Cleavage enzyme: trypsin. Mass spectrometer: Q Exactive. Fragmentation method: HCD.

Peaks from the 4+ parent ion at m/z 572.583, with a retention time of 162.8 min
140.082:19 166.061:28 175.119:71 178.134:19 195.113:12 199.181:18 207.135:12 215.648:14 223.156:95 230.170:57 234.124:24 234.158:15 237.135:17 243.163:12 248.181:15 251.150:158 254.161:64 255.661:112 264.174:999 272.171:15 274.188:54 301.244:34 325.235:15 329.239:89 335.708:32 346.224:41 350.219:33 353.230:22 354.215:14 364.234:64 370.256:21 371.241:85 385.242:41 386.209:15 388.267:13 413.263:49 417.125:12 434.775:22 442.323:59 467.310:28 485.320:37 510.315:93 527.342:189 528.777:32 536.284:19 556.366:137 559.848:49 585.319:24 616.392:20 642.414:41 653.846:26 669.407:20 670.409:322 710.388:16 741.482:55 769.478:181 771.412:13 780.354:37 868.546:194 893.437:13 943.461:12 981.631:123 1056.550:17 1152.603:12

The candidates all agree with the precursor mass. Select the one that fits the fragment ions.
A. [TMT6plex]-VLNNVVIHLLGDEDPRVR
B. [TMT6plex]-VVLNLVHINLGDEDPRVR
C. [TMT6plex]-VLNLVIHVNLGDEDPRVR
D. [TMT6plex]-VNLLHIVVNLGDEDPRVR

[TMT6plex]-VLNNVVIHLLGDEDPRVR (A). How many b and y ions match? 22 for A, 12 for B, 14 for C and 13 for D.

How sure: confident, 99%
Ion assignments:
175.119 → y1
274.188 → y2
215.648 → y3++
527.342 → y4
264.174 → y4++
771.412 → y6
386.209 → y6++
943.461 → y8
1056.550 → y9
528.777 → y9++
585.319 → y10++
653.846 → y11++
710.388 → y12++
329.239 → b1
442.323 → b2
556.366 → b3
670.409 → b4
769.478 → b5
868.546 → b6
981.631 → b7
559.848 → b8++
616.392 → b9++
413.263 → y3-NH3
207.135 → y3-NH3++
510.315 → y4-NH3
255.661 → y4-NH3++
1152.603 → y10-NH3
301.244 → a1
642.414 → a4
741.482 → a5
223.156 → int(IH-CO)
251.150 → int(IH)
254.161 → int(PR)
350.219 → int(VIH)
353.230 → int(PRV)
364.234 → int(IHL)
417.125 → int(GDED)
230.170 → tag ion